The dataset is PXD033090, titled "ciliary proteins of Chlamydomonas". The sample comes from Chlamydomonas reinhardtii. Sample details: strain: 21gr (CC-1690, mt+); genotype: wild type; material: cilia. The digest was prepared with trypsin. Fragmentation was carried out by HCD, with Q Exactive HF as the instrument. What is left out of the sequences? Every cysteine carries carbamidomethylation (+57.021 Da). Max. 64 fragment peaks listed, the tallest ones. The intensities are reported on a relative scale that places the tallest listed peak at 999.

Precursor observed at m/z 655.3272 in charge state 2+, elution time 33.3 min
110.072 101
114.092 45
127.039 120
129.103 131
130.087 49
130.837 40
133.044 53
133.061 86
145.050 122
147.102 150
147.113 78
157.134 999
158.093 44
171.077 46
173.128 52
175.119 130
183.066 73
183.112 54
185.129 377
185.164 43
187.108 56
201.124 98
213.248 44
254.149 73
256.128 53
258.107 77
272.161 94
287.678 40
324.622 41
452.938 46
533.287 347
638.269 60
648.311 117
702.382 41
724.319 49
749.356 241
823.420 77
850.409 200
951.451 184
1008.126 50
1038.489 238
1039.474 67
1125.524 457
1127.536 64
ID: AISSTTTDGGLMR
P(correct): 99%
Modified residues: none; Theoretical neutral mass: 1308.6344 Da; Precursor mass error: +4.2 ppm; Cleavages seen: 8 of 12; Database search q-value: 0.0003; From protein: Uncharacterized protein (CHLRE_16g680250v5, A0A2K3CV38); Position in protein: 219-231; Precursor neutral mass: 1308.640 Da; Peptide ends: one end was not made by the enzyme
Matched peaks: 175.119 = y1, 533.287 = y5, 648.311 = y6, 749.356 = y7, 850.409 = y8, 951.451 = y9, 1038.489 = y10, 1125.524 = y11, 185.129 = b2, 272.161 = b3, 158.093 = y1-NH3, 254.149 = b3-H2O, 157.134 = a2, 173.128 = int(IS-CO), 183.112 = int(IS-H2O), 201.124 = int(IS)